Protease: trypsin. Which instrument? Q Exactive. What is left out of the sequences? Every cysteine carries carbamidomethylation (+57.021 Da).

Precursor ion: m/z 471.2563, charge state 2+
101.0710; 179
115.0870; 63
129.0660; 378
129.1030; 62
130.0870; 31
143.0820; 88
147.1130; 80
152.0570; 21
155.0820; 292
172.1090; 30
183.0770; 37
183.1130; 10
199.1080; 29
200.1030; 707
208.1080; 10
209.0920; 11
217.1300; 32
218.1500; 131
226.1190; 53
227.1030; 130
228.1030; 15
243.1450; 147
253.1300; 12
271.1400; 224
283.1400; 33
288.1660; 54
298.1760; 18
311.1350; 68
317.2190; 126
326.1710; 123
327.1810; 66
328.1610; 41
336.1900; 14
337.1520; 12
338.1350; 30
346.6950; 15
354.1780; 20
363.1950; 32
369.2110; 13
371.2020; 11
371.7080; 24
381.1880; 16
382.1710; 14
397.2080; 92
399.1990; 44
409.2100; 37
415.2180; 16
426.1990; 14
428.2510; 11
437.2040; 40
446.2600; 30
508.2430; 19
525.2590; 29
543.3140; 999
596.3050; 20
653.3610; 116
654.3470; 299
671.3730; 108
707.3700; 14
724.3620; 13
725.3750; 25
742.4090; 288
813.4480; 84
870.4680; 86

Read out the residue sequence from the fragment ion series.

A neutral mass of 940.498 Da follows from the precursor at m/z 471.2563 with charge 2+.

For the y series, read from the C-terminus and start from water plus a proton (19.018):
y1 147.1130: +128.0952 = K
y2 218.1500: +71.0370 = A
y3 317.2190: +99.0690 = V
y4 446.2600: +129.0410 = E
y5 543.3140: +97.0540 = P
y6 671.3730: +128.0590 = Q
y7 742.4090: +71.0360 = A
y8 813.4480: +71.0390 = A
y9 870.4680: +57.0200 = G
From the final y ion to the full peptide (MH+): 71.04 = A

b ladder, read from the N-terminal end, beginning with a proton (1.007):
b(n) 129.0660: +128.0587 = a mass that would fit Q, or A + G
b(n) 200.1030: +71.0370 = A
b(n) 271.1400: +71.0370 = A
b(n) 399.1990: +128.0590 = Q
b(n) 724.3620: +325.1630 = a gap, not read here
Going from the last b ion to the whole peptide (MH+ minus water): 199.13 = a mass that would fit A + K

The peptide that matches is AGAAQPEVAK, with a calculated mass of 940.498 Da.

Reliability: 99%
Peak annotations:
101.0710 → a2
115.0870 → internal AA-CO
129.0660 → b2
129.1030 → y1-H2O
130.0870 → y1-NH3
143.0820 → internal AA
147.1130 → y1
172.1090 → a3
199.1080 → internal PE-CO
200.1030 → b3
209.0920 → internal PE-H2O
218.1500 → y2
226.1190 → internal QP
227.1030 → internal PE
243.1450 → a4
253.1300 → b4-H2O
271.1400 → b4
317.2190 → y3
326.1710 → internal PEV
327.1810 → y6-H2O^2
328.1610 → internal GAAQ
336.1900 → y6^2
363.1950 → y7-NH3^2
371.2020 → a5
371.7080 → y7^2
381.1880 → b5-H2O
382.1710 → b5-NH3
397.2080 → internal PEVA
399.1990 → b5
426.1990 → internal AQPE
428.2510 → y4-H2O
446.2600 → y4
543.3140 → y5
653.3610 → y6-H2O
654.3470 → y6-NH3
671.3730 → y6
724.3620 → b8
742.4090 → y7
813.4480 → y8
870.4680 → y9